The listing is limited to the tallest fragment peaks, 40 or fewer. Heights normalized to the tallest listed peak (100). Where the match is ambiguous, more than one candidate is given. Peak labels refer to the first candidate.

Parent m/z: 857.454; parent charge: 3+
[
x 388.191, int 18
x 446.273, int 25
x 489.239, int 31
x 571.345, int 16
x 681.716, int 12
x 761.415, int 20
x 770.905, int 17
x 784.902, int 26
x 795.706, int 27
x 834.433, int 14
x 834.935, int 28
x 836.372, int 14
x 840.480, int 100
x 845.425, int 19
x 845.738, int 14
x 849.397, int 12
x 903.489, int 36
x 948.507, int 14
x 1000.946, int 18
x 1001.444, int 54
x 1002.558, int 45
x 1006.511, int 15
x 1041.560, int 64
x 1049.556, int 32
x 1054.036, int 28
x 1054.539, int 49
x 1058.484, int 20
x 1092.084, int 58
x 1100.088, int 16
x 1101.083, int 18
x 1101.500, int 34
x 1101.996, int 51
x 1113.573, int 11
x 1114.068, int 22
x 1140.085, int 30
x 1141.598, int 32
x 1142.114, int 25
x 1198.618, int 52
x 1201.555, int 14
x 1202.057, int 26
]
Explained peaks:
- y4, 446.273
- y8, 903.489
- y9, 1002.558
- y19(2+), 1041.560
- y20(2+), 1092.084
- y21(3+), 761.415
- b3, 388.191
- b4, 489.239
- b14(2+), 784.902
- b15(2+), 834.433
- b20(2+), 1113.573
- b22(2+), 1198.618
- b19-H2O(2+), 1054.036
- b19-NH3(2+), 1054.539
- b21-H2O(2+), 1140.085
- b20(2+)+i, 1114.068
Rank 1: (+27.99)-M(+15.99)IVTPQSNRPVMGIVQDTLTAVR
Reliability: 30%

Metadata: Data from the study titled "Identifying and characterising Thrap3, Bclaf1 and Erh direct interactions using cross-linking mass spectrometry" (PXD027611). Sample species: Mus musculus. Recorded for this sample: strain: mouse embryonic stem cells; material: nuclear extract; treatment: DSSO cross-linking; extract: anti-ARID1A immunoprecipitation, high-pH reversed-phase fractionated. The protein sample was treated with trypsin for digestion. MS instrument: Orbitrap Fusion Lumos | fragmentation: CID.